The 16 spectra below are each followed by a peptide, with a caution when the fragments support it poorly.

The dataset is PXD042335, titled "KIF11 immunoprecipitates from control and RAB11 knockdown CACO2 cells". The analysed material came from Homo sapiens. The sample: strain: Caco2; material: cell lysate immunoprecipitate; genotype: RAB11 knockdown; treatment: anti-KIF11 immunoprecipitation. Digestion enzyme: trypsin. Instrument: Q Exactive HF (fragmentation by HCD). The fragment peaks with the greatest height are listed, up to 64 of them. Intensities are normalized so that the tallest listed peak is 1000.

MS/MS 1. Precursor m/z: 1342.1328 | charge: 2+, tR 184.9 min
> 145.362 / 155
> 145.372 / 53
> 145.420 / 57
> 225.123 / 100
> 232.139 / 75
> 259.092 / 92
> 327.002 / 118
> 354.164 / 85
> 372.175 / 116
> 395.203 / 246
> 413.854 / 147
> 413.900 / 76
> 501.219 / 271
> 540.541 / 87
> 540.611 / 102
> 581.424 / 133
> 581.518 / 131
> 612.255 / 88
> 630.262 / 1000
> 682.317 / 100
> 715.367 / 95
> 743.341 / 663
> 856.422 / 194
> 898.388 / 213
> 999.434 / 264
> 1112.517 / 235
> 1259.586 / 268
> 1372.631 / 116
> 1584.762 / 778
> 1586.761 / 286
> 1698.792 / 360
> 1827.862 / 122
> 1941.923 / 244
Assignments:
- y2, 232.139
- y3, 395.203
- y6, 682.317
- y8, 898.388
- y9, 999.434
- y10, 1112.517
- y11, 1259.586
- y14, 1584.762
- y15, 1698.792
- b3, 372.175
- b4, 501.219
- b5, 630.262
- b6, 743.341
- b7, 856.422
- b2-H2O, 225.123
- b3-H2O, 354.164
- b5-H2O, 612.255
- int. EE, 259.092
Putative IDs:
#1 [Acetyl]-LSEEEILENPDLFLTSEATDYGR - good, 90%
Modifications: acetylation on the N-terminus
Calculated mass: 2682.2548 Da
Precursor error: -1.4 ppm
Protein: Reticulocalbin-2 (RCN2, Q14257)
Protein positions: 283-305

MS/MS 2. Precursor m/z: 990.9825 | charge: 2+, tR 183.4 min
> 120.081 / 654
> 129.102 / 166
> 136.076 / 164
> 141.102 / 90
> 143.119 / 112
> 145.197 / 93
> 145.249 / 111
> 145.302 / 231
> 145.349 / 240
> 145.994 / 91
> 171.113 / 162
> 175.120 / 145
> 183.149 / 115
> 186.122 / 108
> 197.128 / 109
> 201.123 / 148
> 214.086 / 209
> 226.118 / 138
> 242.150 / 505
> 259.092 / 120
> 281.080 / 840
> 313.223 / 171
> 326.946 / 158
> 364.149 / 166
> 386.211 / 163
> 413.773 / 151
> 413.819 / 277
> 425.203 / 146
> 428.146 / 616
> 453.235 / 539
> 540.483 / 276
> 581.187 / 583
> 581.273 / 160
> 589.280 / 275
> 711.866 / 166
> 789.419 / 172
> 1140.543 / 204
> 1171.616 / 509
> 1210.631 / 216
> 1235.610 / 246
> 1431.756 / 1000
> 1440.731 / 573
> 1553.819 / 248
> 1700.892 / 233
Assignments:
- y2, 281.080
- y3, 428.146
- y9, 1140.543
- b2, 171.113
- b3, 242.150
- b11, 1210.631
- b13, 1440.731
- b14, 1553.819
- b15, 1700.892
- y3-CH4SO, 364.149
- y10-H2O, 1235.610
- b13-H2O++, 711.866
- a2, 143.119
- int. VT, 201.123
- int. EE, 259.092
- Imm-F, 120.081
Putative IDs:
#1 IGAVEEELNRVTELFM[Oxidation]D - good, 90%
Modifications: oxidation on M16
Calculated mass: 1979.9510 Da
Precursor error: -0.3 ppm
Protein: Kinesin-like protein KIF11 (KIF11, P52732)
Protein positions: 426-442

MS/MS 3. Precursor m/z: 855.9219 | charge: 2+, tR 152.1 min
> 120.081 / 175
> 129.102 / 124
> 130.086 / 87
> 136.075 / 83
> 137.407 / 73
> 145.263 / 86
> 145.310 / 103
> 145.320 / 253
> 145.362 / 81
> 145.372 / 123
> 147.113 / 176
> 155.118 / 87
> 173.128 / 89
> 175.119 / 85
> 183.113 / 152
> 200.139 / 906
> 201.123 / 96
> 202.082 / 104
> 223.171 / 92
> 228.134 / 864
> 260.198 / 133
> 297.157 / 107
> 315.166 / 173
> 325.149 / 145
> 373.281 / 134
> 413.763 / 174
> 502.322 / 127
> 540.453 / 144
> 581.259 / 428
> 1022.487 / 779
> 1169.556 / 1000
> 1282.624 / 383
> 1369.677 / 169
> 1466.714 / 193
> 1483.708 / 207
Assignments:
- y1, 147.113
- y2, 260.198
- y3, 373.281
- y4, 502.322
- y8, 1022.487
- y9, 1169.556
- y10, 1282.624
- y11, 1369.677
- y12, 1483.708
- b2, 228.134
- y1-H2O, 129.102
- y1-NH3, 130.086
- b3-NH3, 325.149
- a2, 200.139
- int. SL-CO, 173.128
- int. SL-H2O, 183.113
- int. SL, 201.123
- int. NS, 202.082
- int. LNS-H2O, 297.157
- int. LNS, 315.166
- Imm-F, 120.081
Putative IDs:
#1 NLNSLFNNM[Dioxidation]EELIK - good, 85%
Modifications: dioxidation on M9
Calculated mass: 1709.8294 Da
Precursor error: -0.1 ppm
Protein: Kinesin-like protein KIF11 (KIF11, P52732)
Protein positions: 537-550

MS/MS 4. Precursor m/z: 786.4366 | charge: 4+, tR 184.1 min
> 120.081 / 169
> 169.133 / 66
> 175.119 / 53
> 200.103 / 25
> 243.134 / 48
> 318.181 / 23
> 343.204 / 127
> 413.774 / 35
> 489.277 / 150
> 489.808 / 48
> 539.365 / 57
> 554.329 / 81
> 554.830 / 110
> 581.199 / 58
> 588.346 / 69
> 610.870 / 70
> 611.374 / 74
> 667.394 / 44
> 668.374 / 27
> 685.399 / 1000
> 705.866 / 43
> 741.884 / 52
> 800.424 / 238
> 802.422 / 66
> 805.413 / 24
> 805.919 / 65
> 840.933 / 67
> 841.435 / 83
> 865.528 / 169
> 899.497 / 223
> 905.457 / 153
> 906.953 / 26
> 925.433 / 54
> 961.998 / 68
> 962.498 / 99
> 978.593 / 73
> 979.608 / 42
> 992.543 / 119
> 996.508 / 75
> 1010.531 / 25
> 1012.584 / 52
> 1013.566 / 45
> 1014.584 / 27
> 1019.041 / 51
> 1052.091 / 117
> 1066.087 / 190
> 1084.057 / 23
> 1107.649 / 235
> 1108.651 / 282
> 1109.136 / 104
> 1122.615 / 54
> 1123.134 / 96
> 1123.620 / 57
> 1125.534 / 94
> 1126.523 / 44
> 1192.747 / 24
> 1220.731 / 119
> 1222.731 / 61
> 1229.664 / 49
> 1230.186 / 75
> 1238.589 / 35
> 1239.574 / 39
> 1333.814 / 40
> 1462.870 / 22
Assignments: none made
Putative IDs: no peptide assigned

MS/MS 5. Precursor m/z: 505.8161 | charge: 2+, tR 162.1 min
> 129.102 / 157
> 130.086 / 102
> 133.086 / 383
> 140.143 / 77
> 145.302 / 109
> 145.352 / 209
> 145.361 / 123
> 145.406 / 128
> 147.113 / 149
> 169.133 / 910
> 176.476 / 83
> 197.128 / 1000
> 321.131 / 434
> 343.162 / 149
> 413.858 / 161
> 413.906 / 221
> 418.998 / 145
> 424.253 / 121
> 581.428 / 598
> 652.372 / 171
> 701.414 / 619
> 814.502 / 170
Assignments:
- y1, 147.113
- y6, 701.414
- y7, 814.502
- b2, 197.128
- b4, 424.253
- b6, 652.372
- y1-H2O, 129.102
- y1-NH3, 130.086
- a2, 169.133
- int. LND, 343.162
Putative IDs:
#1 [Delta:H(2)C(2)]-LGLNDILVK - good, 85%
Modifications: an acetaldehyde adduct on the N-terminus
Calculated mass: 1009.6172 Da
Precursor error: +0.5 ppm
Protein: Stonin-2 (STON2, Q8WXE9)
Protein positions: 613-621

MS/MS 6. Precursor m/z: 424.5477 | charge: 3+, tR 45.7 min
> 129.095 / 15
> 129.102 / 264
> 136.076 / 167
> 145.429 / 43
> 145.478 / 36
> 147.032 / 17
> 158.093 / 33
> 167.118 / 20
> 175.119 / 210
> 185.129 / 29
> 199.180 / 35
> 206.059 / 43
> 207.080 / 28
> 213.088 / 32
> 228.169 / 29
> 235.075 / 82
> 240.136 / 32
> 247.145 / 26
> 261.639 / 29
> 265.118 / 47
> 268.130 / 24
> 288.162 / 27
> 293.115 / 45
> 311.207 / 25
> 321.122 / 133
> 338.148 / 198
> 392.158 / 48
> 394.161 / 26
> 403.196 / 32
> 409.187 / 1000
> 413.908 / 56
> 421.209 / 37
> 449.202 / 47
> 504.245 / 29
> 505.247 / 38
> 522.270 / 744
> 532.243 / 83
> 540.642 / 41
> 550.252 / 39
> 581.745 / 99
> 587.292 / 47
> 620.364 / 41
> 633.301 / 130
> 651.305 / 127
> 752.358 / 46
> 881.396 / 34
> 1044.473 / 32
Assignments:
- y1, 175.119
- y2, 338.148
- y3, 409.187
- y4, 522.270
- y4++, 261.639
- y5, 651.305
- y6, 752.358
- y7, 881.396
- y8, 1044.473
- b2, 228.169
- y1-NH3, 158.093
- y2-NH3, 321.122
- y3-NH3, 392.158
- y4-NH3, 505.247
- y5-H2O, 633.301
- int. LA, 185.129
- int. AM[Dioxidation]-CO, 207.080
- int. AM[Dioxidation], 235.075
- int. YE-CO, 265.118
- int. YE, 293.115
- int. YET, 394.161
- int. KYE-H2O, 403.196
- int. KYE, 421.209
- Imm-Y, 136.076
Putative IDs:
#1 VKYETELAM[Dioxidation]R - good, 90%
Modifications: dioxidation on M9
Calculated mass: 1270.6227 Da
Precursor error: -1.2 ppm
Protein: Keratin, type I cytoskeletal 18 (KRT18, P05783)
Protein positions: 166-175

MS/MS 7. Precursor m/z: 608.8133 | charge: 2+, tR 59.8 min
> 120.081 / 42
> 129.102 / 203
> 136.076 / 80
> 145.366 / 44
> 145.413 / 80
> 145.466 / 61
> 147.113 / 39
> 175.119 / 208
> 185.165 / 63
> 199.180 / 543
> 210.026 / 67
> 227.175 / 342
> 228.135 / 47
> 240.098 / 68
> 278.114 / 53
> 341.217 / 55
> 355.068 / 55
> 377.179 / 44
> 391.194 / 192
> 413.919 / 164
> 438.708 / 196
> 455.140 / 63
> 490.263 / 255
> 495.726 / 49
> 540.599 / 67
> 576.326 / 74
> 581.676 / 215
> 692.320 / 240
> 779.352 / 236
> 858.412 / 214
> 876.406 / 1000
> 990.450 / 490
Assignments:
- y1, 175.119
- y3, 391.194
- y4, 490.263
- y6, 692.320
- y7, 779.352
- y8, 876.406
- y8++, 438.708
- y9, 990.450
- y9++, 495.726
- b2, 227.175
- b3, 341.217
- a2, 199.180
- int. LN, 228.135
Putative IDs:
#1 LLNPSSDVSER - firm, 99%
Modifications: none
Calculated mass: 1215.6095 Da
Precursor error: +2.1 ppm
Protein: Kinesin-like protein KIF11 (KIF11, P52732)
Protein positions: 171-181

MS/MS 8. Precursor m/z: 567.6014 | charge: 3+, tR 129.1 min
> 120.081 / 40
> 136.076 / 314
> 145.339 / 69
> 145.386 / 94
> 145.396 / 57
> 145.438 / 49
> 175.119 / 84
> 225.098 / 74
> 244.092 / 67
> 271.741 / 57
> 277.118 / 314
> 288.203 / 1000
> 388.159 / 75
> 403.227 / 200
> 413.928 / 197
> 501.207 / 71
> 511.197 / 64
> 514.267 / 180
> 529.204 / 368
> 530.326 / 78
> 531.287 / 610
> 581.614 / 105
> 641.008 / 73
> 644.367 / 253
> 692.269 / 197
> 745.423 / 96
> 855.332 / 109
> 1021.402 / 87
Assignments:
- y1, 175.119
- y2, 288.203
- y3, 403.227
- y4, 531.287
- y5, 644.367
- y6, 745.423
- b4, 529.204
- b5, 692.269
- b6, 855.332
- y4-NH3, 514.267
- b4-H2O, 511.197
- a2, 277.118
- a4, 501.207
- int. SH, 225.098
- int. QD, 244.092
- int. YSH, 388.159
- Imm-Y, 136.076
Putative IDs:
#1 [Delta:H(2)C(2)]-DYSHYYTTIQDLR - good, 90%
Modifications: an acetaldehyde adduct on the N-terminus
Calculated mass: 1699.7842 Da
Precursor error: -1.1 ppm
Protein: Keratin, type I cytoskeletal 19 (KRT19, P08727)
Protein positions: 126-138

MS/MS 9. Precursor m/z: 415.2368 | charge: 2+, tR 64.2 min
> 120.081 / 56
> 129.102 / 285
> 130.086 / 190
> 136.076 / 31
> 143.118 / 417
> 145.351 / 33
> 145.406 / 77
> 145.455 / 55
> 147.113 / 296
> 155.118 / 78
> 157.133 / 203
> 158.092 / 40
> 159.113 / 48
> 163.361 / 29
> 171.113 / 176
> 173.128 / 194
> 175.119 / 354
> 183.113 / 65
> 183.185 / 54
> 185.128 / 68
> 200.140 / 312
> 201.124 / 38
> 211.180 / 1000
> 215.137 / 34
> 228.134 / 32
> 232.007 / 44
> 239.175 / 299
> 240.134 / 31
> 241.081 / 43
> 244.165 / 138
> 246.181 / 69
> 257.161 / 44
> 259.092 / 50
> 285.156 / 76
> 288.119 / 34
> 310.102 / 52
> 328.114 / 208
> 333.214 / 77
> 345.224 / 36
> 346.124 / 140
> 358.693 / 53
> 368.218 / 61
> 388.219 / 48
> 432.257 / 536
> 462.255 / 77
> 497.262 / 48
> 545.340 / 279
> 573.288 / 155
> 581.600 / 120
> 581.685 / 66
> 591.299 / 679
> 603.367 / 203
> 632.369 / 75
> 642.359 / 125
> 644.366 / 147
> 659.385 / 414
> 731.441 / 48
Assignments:
- y1, 147.113
- y2, 246.181
- y3, 333.214
- y4, 462.255
- y5, 591.299
- b2, 239.175
- b3, 368.218
- b4, 497.262
- y1-H2O, 129.102
- y1-NH3, 130.086
- y5-H2O, 573.288
- a2, 211.180
- int. EES-H2O, 328.114
- int. EES, 346.124
Putative IDs:
#1 [Delta:H(2)C(2)]-LVEESVK - fair, 80%

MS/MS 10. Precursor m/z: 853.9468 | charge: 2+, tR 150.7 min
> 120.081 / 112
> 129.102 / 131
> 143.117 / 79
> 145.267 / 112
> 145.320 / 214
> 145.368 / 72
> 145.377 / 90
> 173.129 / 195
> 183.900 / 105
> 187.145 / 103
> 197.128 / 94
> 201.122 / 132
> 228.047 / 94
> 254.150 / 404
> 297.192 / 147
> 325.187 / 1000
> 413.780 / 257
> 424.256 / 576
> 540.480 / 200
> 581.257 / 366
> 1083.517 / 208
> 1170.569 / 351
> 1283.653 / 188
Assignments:
- y10, 1083.517
- y11, 1170.569
- y12, 1283.653
- b2, 197.128
- b3, 254.150
- b4, 325.187
- b5, 424.256
- y1-H2O, 129.102
- a4, 297.192
- int. LS-CO, 173.129
- int. LS, 201.122
- Imm-F, 120.081
Putative IDs:
#1 [Delta:H(2)C(2)]-LGGAVLSFSEATSSVQK - tentative, 40%

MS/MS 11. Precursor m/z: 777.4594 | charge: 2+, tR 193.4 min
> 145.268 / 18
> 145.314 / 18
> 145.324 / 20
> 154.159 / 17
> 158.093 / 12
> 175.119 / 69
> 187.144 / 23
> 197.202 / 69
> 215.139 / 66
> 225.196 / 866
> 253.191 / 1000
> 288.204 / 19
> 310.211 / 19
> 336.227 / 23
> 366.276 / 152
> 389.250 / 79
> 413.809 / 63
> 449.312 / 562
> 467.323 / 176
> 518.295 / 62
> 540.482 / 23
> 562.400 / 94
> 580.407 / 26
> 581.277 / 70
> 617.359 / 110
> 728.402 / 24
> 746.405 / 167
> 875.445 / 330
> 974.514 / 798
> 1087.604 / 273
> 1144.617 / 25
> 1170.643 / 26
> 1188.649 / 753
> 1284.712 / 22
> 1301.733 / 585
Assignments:
- y1, 175.119
- y2, 288.204
- y3, 389.250
- y4, 518.295
- y5, 617.359
- y6, 746.405
- y7, 875.445
- y8, 974.514
- y9, 1087.604
- y10, 1188.649
- y11, 1301.733
- b2, 253.191
- b3, 366.276
- b4, 467.323
- b5, 580.407
- y1-NH3, 158.093
- y10-H2O, 1170.643
- y11-NH3, 1284.712
- b4-H2O, 449.312
- b5-H2O, 562.400
- a2, 225.196
- int. IT-CO, 187.144
- int. IT, 215.139
Putative IDs:
#1 [Delta:H(2)C(2)]-ILITIVEEVETLR - good, 85%
Modifications: an acetaldehyde adduct on the N-terminus
Calculated mass: 1552.9076 Da
Precursor error: -2.2 ppm
Protein: Plectin (PLEC, Q15149)
Protein positions: 3424-3436

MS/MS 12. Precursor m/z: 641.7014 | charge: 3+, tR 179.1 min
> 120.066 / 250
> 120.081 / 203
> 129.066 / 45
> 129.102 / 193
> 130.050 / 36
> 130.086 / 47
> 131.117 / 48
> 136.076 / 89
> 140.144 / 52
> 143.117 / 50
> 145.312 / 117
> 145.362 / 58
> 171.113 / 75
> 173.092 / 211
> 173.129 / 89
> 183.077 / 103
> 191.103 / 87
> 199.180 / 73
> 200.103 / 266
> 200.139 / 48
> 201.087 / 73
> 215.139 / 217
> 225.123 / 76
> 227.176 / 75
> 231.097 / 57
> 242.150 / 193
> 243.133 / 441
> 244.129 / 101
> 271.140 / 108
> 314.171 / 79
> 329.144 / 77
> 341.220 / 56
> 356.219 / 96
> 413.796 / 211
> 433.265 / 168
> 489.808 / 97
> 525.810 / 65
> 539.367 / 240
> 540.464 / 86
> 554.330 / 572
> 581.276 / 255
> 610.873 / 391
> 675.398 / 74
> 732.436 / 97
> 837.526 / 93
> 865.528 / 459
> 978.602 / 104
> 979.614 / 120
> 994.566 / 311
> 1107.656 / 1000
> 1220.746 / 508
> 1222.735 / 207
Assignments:
- y1, 120.066
- y2, 191.103
- b2, 171.113
- b5, 539.367
- b9, 865.528
- b9++, 433.265
- b10, 978.602
- b10++, 489.808
- b11, 1107.656
- b11++, 554.330
- b12, 1220.746
- b12++, 610.873
- y2-H2O, 173.092
- y3-H2O, 244.129
- a2, 143.117
- a9, 837.526
- int. EA-H2O, 183.077
- int. LL-CO, 199.180
- int. AQ, 200.103
- int. EA, 201.087
- int. LE-CO, 215.139
- int. LE-H2O, 225.123
- int. LL, 227.176
- int. LE, 243.133
- int. AQA, 271.140
- int. ALE, 314.171
- int. EAQ, 329.144
- int. LEL, 356.219
Putative IDs:
#1 IGLVRPGTALELLEAQAAT - good, 90%
Modifications: none
Calculated mass: 1922.0837 Da
Precursor error: -0.7 ppm
Protein: Desmoplakin (DSP, P15924)
Protein positions: 2280-2298

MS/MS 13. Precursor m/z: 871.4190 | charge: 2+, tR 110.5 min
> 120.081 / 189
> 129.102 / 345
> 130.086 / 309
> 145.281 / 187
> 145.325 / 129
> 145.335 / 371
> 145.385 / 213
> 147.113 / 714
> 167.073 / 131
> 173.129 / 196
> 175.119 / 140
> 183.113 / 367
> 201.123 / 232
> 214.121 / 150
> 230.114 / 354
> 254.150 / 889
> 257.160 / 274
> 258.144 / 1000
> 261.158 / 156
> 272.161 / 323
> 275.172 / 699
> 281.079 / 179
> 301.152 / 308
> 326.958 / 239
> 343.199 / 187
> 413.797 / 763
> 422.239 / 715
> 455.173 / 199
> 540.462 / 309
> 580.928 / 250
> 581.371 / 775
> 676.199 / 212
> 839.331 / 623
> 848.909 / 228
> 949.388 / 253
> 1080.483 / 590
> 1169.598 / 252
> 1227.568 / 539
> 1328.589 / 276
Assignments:
- y1, 147.113
- y2, 275.172
- y3, 422.239
- y6, 839.331
- y8, 1080.483
- y10, 1328.589
- b2, 201.123
- b3, 272.161
- b4, 343.199
- b11, 1169.598
- y1-H2O, 129.102
- y1-NH3, 130.086
- y2-H2O, 257.160
- y2-NH3, 258.144
- y7-H2O, 949.388
- b2-H2O, 183.113
- b3-H2O, 254.150
- a2, 173.129
- int. SAA, 230.114
- int. FI, 261.158
- int. SAAA, 301.152
- Imm-F, 120.081
Putative IDs:
#1 ISAAATFIQHEC[Trioxidation]FQK - good, 90%
Modifications: trioxidation on C12
Calculated mass: 1740.8141 Da
Precursor error: +5.4 ppm
Protein: Plakophilin-2 (PKP2, Q99959)
Protein positions: 370-384

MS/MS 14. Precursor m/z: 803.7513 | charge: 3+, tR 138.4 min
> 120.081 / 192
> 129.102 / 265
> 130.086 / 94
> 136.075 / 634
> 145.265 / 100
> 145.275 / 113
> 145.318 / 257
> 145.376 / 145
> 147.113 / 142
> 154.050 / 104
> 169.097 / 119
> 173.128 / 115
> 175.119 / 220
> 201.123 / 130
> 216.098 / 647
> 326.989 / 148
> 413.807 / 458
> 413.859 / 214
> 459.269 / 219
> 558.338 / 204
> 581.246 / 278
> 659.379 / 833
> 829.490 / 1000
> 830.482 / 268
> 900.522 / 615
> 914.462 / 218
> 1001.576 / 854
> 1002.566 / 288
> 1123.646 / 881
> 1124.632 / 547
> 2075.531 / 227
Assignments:
- y1, 175.119
- y4, 459.269
- y5, 558.338
- y6, 659.379
- y8, 829.490
- y9, 900.522
- y10, 1001.576
- y18++, 1002.566
- int. TV-CO, 173.128
- int. TV, 201.123
- Imm-Y, 136.075
Putative IDs:
#1 SM[Oxidation]GNLLEKENYLTAGLTVGQVR - good, 90%
Modifications: oxidation on M2
Calculated mass: 2408.2370 Da
Precursor error: -2.0 ppm
Protein: Plakophilin-2 (PKP2, Q99959)
Protein positions: 251-272

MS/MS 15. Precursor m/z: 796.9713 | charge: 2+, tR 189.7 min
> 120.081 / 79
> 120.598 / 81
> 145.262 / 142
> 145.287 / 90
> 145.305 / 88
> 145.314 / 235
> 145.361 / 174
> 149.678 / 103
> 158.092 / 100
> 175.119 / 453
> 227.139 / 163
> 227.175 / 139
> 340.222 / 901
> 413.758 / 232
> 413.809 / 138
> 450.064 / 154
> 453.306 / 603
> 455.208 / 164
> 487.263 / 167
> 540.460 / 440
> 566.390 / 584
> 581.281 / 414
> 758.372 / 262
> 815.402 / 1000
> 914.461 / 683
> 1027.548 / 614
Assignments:
- y1, 175.119
- y4, 487.263
- y7, 758.372
- y8, 815.402
- y9, 914.461
- y10, 1027.548
- b2, 227.139
- b3, 340.222
- b4, 453.306
- b5, 566.390
- y1-NH3, 158.092
- int. LL, 227.175
Putative IDs:
#1 [Acetyl]-ALLLLLVGGVDQSPR - good, 90%
Modifications: acetylation on the N-terminus
Calculated mass: 1591.9297 Da
Precursor error: -1.1 ppm
Protein: DNA replication licensing factor MCM7 (MCM7, P33993)
Protein positions: 353-367

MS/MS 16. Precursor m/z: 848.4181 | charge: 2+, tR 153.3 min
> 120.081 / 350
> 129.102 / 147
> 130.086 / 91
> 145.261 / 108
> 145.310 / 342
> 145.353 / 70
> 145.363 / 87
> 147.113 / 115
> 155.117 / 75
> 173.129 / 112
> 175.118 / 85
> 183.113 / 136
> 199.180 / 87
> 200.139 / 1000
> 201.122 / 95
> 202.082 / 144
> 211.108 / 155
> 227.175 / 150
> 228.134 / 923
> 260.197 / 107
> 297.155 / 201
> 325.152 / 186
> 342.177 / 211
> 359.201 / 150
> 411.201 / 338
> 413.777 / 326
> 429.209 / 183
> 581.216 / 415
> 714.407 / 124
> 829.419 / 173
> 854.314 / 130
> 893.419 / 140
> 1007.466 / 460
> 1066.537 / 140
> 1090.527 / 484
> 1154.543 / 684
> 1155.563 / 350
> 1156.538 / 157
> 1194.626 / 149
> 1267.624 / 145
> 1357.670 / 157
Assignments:
- y1, 147.113
- y2, 260.197
- y7, 893.419
- y8, 1007.466
- y9, 1154.543
- y10, 1267.624
- b2, 228.134
- b3, 342.177
- b4, 429.209
- y1-H2O, 129.102
- y1-NH3, 130.086
- y6-CH4SO, 714.407
- b2-NH3, 211.108
- b3-NH3, 325.152
- b4-H2O, 411.201
- a2, 200.139
- int. SL-CO, 173.129
- int. SL-H2O, 183.113
- int. LI-CO, 199.180
- int. SL, 201.122
- int. NS, 202.082
- int. LI, 227.175
- Imm-F, 120.081
Putative IDs:
#1 NLNSLFNN[Deamidated]M[Oxidation]EELIK - good, 85%
#2 NLNSLFN[Deamidated]NM[Oxidation]EELIK - speculative, 10%
Modifications: deamidation on N8 and oxidation on M9
Calculated mass: 1694.8185 Da
Precursor error: +1.8 ppm
Protein: Kinesin-like protein KIF11 (KIF11, P52732)
Protein positions: 537-550